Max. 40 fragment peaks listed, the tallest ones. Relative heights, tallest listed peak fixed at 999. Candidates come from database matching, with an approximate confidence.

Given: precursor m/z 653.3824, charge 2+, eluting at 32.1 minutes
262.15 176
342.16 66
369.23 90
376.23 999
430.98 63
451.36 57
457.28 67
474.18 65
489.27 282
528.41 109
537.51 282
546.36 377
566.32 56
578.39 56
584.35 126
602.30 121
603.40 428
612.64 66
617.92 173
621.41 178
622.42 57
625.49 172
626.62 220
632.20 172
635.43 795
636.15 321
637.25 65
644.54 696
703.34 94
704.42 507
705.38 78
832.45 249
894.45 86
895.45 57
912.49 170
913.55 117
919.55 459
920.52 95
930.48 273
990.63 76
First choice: LTTASQTNIK(+229.16)
How sure: confident, 99%
Modifications: a TMT 6/10/11-plex tag on K10
Chemical formula: C53[13C]4H101N14[15N]O19
Calculated monoisotopic mass: 1304.7503 Da
Mass error: -0.0 ppm
Share of listed intensity explained: 66%
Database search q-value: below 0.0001
Protein: U3 small nucleolar RNA-associated protein NOL7 (NOL7, Q9UMY1)
Location: 122-131
Species: Homo sapiens
Precursor neutral mass: 1304.750 Da
Residues the ladder does not order: L1-T2
Peaks accounted for: 376.23 y1 | 644.54 precursor-18(2+) | 704.42 y4 | 919.55 y6 | 603.40 y3 | 546.36 y8(2+) | 489.27 y2 | 537.51 y8-18(2+) | 930.48 b9 | 832.45 y5 | 912.49 b9-18 | 584.35 b6-18 | 602.30 b6 | 913.55 b9-18 isotope | 920.52 y6 isotope | 703.34 b7 | 369.23 b4-18 | 705.38 y4 isotope | 990.63 y7 | 474.18 b5 | 451.36 y6-18(2+)

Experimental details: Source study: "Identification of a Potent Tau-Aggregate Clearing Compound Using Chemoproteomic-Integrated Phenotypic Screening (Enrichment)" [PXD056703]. Sampled organism(s): Homo sapiens. Sample details: strain: SH-SY5Y; material: cell lysate; extract: streptavidin enrichment of probe-labelled proteins. Enzyme used for proteolysis: trypsin. Fragmentation by CID; spectra measured on Orbitrap Fusion Lumos. Fragment tolerance: 0.5 m/z.